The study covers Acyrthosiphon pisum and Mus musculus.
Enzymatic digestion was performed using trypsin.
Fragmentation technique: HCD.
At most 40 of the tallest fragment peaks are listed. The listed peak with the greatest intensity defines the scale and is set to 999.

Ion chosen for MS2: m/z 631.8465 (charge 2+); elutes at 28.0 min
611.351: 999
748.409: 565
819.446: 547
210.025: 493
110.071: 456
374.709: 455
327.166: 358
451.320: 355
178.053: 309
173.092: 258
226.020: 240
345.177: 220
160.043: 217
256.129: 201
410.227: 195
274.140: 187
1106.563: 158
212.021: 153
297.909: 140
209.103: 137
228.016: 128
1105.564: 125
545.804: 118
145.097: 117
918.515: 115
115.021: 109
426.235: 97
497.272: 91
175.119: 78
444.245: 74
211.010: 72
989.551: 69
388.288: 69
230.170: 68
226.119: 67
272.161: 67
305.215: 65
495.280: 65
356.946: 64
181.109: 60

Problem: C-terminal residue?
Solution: Lysine, K.

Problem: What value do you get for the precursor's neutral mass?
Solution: 1261.678 Da [(m/z − 1.00728) × 2].

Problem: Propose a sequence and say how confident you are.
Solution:
  TATAVAHC(cam)K(tmtpro): near certain, 99%

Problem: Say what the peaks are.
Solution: y1 = 451.32; y2 = 611.35; y3 = 748.41; y4 = 819.45; y4^2 = 410.23; y5 = 918.52; y6 = 989.55; y6^2 = 495.28; y7^2 = 545.80; b2 = 173.09; b3 = 274.14; b4 = 345.18; b5 = 444.25; b3-18 = 256.13; b4-18 = 327.17; b5-18 = 426.24; b6-18 = 497.27; a2 = 145.10; int. AH-28 = 181.11; int. AH = 209.10; int. TAV = 272.16; imm H = 110.07; whole tag = 305.22

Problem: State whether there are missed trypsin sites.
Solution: The peptide contains none.